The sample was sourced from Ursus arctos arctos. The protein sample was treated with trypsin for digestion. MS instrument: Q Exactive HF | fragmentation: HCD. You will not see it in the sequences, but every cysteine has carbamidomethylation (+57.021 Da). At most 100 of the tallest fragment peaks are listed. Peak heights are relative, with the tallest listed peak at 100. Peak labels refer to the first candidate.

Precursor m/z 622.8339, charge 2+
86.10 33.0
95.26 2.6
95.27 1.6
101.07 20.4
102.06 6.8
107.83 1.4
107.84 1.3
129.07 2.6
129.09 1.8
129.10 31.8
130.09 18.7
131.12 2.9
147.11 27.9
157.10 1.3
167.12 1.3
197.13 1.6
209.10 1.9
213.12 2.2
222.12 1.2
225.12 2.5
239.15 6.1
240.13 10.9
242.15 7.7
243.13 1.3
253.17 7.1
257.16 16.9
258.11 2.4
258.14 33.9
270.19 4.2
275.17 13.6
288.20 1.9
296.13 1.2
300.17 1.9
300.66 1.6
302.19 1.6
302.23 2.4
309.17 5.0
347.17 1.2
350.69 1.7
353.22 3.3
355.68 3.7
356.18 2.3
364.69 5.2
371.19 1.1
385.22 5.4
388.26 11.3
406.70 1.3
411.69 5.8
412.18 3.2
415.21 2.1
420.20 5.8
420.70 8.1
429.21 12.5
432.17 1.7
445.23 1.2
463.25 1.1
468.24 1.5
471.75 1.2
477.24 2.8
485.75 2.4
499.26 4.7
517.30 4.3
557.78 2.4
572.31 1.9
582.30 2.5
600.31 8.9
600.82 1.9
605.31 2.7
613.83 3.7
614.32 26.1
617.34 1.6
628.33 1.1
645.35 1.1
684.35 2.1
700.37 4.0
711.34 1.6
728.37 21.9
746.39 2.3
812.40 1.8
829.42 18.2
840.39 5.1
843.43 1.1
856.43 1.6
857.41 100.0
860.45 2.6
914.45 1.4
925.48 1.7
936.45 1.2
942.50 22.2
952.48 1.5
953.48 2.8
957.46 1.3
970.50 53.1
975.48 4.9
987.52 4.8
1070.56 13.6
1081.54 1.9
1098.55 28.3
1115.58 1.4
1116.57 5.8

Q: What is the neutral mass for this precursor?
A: That works out to 1243.653 Da: (m/z − 1.00728) × 2.

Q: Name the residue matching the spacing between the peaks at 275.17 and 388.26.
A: Subtraction gives 113.09, which matches the residue mass of leucine or isoleucine (L/I) (113.08).

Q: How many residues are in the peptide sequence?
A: A total of 10 residues.

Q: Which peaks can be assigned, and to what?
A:
b7 857.41
b8 970.50
y2-17 258.14
imm L/I 86.10
y1-18 129.10
b9 1098.55
y1 147.11
precursor-17(2+) 614.32
a8 942.50
b6 728.37
imm Q 101.07
y1-17 130.09
a7 829.42
y2-18 257.16
a9 1070.56
y2 275.17
b7(2+) 429.21
y3 388.26
b5 600.31
b7-17(2+) 420.70
int. LQ 242.15
b2-17 253.17
imm E 102.06
b7-18(2+) 420.20
b3 385.22
b6(2+) 364.69
b7-17 840.39
y8 975.48
b4 499.26
y4 517.30
b2 270.19
a6 700.37
precursor-18(2+) 613.83
b6-18(2+) 355.68
b8-17 953.48
b8-17(2+) 477.24
y7 860.45
b5-18 582.30
int. EL-18 225.12
b8(2+) 485.75
y9-17(2+) 557.78
int. QE 258.11
b6-17(2+) 356.18
b9-17 1081.54
a5 572.31
b5(2+) 300.66
b6-17 711.34
b8-18 952.48
y8-18 957.46
int. EL 243.13
y5 645.35
y7-17 843.43
y5-17 628.33

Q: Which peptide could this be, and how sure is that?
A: LRDNTQELQK (0.99)